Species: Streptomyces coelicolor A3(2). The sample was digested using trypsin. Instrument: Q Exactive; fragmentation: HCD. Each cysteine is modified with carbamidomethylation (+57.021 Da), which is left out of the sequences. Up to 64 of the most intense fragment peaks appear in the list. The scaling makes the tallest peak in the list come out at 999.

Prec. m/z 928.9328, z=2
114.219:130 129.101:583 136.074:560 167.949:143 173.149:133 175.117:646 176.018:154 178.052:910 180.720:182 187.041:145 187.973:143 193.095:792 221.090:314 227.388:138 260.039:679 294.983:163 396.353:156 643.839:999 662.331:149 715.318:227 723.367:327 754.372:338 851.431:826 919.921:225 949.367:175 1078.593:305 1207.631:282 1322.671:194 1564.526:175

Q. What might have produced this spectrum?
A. {"GYEGQDEKVQKQYER": "99%"}

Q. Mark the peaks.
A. 136.074 = imm(Y); 175.117 = y(1); 193.095 = a(2); 221.090 = b(2); 723.367 = y(5); 754.372 = y(12)++; 851.431 = y(6); 919.921 = parent-H2O++; 1078.593 = y(8); 1207.631 = y(9); 1322.671 = y(10)

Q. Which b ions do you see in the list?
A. b2.